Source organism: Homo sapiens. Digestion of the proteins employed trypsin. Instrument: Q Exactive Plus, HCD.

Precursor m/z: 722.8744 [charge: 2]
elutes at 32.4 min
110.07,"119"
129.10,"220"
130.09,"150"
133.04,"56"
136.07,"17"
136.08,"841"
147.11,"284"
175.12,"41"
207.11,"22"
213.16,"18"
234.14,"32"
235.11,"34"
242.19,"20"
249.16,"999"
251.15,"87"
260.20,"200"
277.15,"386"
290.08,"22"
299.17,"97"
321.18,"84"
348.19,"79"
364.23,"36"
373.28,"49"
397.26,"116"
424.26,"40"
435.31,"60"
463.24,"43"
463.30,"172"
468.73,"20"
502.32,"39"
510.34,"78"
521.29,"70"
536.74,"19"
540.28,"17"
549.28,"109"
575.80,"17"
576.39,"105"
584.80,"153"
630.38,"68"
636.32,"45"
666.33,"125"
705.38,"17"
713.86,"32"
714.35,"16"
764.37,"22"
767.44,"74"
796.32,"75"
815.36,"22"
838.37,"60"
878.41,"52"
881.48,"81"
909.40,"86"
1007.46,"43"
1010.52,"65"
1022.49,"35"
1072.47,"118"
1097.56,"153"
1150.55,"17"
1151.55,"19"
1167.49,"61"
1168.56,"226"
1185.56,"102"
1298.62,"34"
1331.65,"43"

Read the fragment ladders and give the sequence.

The neutral mass is 1443.734 Da for the 2+ precursor at m/z 722.8744.

y ladder from the C-terminus, baseline water + proton = 19.018:
y1 147.11: +128.09 = K
y2 260.20: +113.09 = L/I
y3 373.28: +113.08 = L/I
y4 502.32: +129.04 = E
y5 630.38: +128.06 = Q
y6 767.44: +137.06 = H
y7 881.48: +114.04 = N
y8 1010.52: +129.04 = E
y9 1097.56: +87.04 = S
y11 1331.65: +234.09 = a gap that could be A + Y, or F + S
From the last y ion up to MH+: 113.09 = L/I

b series, reading in from the N-terminus, initial value a proton (1.007):
b2 277.15: +276.14 = a gap that could be L/I + Y
b3 348.19: +71.04 = A
b ion 815.36: +467.17 = residues not identified by this step
b ion 1072.47: +257.11 = a gap that could be A + W, or E + Q
b ion 1185.56: +113.09 = L/I
b ion 1298.62: +113.06 = L/I
Difference between MH+ less water and the last b ion: 128.11 = K

From b 277.15, y 1331.65 and the neutral mass: 163.05 = Y

Spectrum assigned to LYASENHQEILK (calc. 1443.736 Da). Caveat: nothing in these steps tells L from I.

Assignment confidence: 0.99
Peaks accounted for: 147.11 (y1+); 260.20 (y2+); 373.28 (y3+); 502.32 (y4+); 630.38 (y5+); 767.44 (y6+); 881.48 (y7+); 1010.52 (y8+); 1097.56 (y9+); 549.28 (y9++); 584.80 (y10++); 1331.65 (y11+); 666.33 (y11++); 277.15 (b2+); 348.19 (b3+); 815.36 (b7+); 1072.47 (b9+); 536.74 (b9++); 1185.56 (b10+); 1298.62 (b11+); 129.10 (y1-H2O+); 130.09 (y1-NH3+); 242.19 (y2-H2O+); 540.28 (y9-H2O++); 1151.55 (y10-NH3+); 575.80 (y10-H2O++); 249.16 (a2+); 713.86 (precursor-H2O++); 714.35 (precursor-NH3++); 207.11 (int. YA-CO); 235.11 (int. YA); 110.07 (immonium H); 136.08 (immonium Y)